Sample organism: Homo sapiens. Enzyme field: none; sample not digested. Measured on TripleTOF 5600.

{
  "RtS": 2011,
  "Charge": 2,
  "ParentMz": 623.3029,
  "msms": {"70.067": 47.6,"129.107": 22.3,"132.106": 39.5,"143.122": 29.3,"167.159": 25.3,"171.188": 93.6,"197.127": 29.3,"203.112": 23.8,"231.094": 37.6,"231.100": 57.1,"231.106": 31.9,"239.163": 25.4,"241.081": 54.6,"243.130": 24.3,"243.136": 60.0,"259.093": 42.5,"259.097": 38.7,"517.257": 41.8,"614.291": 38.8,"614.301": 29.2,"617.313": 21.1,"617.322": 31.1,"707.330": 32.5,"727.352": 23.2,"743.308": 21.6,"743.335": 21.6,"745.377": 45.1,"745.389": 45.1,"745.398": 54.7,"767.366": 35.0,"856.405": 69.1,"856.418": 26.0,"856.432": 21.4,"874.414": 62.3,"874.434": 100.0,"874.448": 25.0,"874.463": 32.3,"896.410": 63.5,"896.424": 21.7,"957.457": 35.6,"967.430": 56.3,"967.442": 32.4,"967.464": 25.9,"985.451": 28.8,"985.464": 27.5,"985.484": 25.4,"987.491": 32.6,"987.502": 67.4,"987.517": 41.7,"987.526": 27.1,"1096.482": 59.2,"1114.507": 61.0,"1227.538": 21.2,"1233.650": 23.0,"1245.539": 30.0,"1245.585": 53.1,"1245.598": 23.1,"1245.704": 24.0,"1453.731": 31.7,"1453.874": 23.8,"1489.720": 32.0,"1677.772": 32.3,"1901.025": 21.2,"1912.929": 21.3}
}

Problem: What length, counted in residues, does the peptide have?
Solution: Number of residues: 10.

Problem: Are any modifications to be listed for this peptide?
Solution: No, nothing to report.

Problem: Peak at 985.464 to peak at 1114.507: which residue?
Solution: Spacing 129.043 -> glutamate (E), residue mass 129.043.

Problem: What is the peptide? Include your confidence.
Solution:
1. EELEQREAEL: 99%

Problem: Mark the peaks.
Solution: a2 (231.100), b2-H2O (241.081), y2-H2O (243.136), b2 (259.093), p-H2O++ (614.301), y6 (745.389), b6-H2O (767.366), y7-H2O (856.418), y7 (874.434), b7-H2O (896.410), b8 (985.464), y8 (987.517), b9 (1114.507), p (1245.598)

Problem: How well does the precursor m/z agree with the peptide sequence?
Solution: theoretical_mz=623.3015; error=+2.2 ppm.

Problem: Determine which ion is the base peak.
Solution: You are looking at y7 at m/z 874.434, which corresponds to the last 7 residues (EQREAEL), charge 1+.

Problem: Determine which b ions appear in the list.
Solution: b2, b8 and b9.

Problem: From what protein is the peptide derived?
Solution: Eukaryotic translation initiation factor 3 subunit A (EIF3A, Q14152), residues 592 to 601.